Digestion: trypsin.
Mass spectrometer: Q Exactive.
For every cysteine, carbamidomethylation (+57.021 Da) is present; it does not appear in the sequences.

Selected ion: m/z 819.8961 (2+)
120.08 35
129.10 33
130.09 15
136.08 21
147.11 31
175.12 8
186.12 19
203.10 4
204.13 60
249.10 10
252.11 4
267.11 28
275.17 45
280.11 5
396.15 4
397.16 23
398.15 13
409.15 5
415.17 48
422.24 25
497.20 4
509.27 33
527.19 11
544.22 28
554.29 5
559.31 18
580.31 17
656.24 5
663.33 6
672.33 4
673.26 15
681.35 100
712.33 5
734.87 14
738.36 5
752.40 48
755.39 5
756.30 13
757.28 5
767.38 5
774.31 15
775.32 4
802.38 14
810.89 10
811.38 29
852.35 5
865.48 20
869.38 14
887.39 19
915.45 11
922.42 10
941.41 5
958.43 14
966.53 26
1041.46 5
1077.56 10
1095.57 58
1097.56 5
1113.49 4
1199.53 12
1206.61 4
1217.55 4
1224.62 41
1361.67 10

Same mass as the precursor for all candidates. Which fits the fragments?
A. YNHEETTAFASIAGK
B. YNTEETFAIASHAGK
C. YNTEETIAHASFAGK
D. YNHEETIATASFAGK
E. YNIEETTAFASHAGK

D, namely YNHEETIATASFAGK. b and y ions that find a matching peak: 14 for A, 6 for B, 11 for C, 20 for D and 7 for E.

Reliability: 0.99
Matched peaks: 120.08: F immonium, 129.10: y1-H2O, 130.09: y1-NH3, 136.08: Y immonium, 147.11: y1, 186.12: y2-H2O, 204.13: y2, 249.10: internal HE-H2O, 252.11: internal NH, 267.11: internal HE, 275.17: y3, 396.15: internal HEE, 397.16: b3-H2O, 398.15: b3-NH3, 415.17: b3, 422.24: y4, 497.20: internal HEET, 509.27: y5, 527.19: b4-NH3, 544.22: b4, 580.31: y6, 656.24: b5-NH3, 672.33: y13-H2O²⁺, 673.26: b5, 738.36: y14²⁺, 752.40: y8, 756.30: b6-H2O, 757.28: b6-NH3, 774.31: b6, 810.89: precursor-H2O²⁺, 811.38: precursor-NH3²⁺, 865.48: y9, 869.38: b7-H2O, 887.39: b7, 941.41: b8-NH3, 958.43: b8, 966.53: y10, 1041.46: b9-H2O, 1077.56: y11-H2O, 1095.57: y11, 1113.49: b10-NH3, 1199.53: b11-H2O, 1206.61: y12-H2O, 1217.55: b11, 1224.62: y12, 1361.67: y13